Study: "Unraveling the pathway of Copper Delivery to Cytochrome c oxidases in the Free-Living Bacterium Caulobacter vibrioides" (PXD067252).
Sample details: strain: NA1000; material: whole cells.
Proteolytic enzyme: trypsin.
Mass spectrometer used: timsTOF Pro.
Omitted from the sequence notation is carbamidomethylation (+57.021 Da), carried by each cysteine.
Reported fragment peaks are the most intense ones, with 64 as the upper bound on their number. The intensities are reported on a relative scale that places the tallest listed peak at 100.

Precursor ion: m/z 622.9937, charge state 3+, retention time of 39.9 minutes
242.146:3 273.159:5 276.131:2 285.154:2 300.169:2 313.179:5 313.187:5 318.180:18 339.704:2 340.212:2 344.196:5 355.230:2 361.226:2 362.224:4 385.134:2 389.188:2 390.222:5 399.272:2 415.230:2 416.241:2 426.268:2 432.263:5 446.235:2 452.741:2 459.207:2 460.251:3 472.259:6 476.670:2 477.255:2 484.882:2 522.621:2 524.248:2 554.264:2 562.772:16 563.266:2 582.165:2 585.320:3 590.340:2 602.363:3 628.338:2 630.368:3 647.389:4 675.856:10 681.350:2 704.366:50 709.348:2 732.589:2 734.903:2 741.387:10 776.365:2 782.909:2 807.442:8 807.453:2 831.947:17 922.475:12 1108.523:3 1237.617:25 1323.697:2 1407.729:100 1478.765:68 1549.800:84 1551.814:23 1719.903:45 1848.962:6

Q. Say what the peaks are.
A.
y5^2	339.704
y6 +E	807.442
y7 +D	922.475
y9^2 +SD	562.772
y10 +I	1237.617
y11^2 +L	675.856
y12 +G	1407.729
y12^2	704.366
y13 +A	1478.765
y14 +A	1549.800
y15^2 +L	831.947
y16 +G	1719.903
b3 +FGL	318.180
b5 +AA	460.251
b7 +GL	630.368
y3-17	477.255
y4-17	590.340
y7-18^2	452.741
y9-17^2	554.264
b3-18	300.169
a5	432.263
a7	602.363
int GLAA	313.187

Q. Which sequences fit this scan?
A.
1) FGLAAGLISDDEALYRR, 0.99